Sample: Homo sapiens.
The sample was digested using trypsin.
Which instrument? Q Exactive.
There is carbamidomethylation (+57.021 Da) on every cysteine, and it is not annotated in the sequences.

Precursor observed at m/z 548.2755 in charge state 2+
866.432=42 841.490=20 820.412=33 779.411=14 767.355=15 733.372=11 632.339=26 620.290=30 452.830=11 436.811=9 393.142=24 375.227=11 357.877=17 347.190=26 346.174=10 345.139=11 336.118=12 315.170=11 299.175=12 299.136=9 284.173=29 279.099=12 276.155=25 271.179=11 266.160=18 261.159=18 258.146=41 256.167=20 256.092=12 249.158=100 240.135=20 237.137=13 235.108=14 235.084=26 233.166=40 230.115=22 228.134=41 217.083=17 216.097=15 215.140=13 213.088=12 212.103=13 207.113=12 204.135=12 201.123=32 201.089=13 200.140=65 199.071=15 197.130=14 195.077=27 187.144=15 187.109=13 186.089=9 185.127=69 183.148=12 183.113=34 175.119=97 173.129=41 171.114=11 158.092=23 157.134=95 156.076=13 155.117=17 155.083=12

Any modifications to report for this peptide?
No reportable modification.

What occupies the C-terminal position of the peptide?
Arginine, symbol R.

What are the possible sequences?
TQSFSLQER (prob. 99%)

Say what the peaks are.
158.092: y(1)-NH3 | 175.119: y(1) | 212.103: b(2)-H2O | 213.088: b(2)-NH3 | 230.115: b(2) | 299.136: b(3)-H2O | 632.339: y(5) | 779.411: y(6) | 866.432: y(7)

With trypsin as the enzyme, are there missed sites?
No missed cleavages.

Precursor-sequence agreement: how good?
Error in ppm: +0.7 (calculated m/z 548.2751).

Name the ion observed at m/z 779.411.
Identity of m/z 779.411: y(6) - the last 6 residues (FSLQER), charge 1+.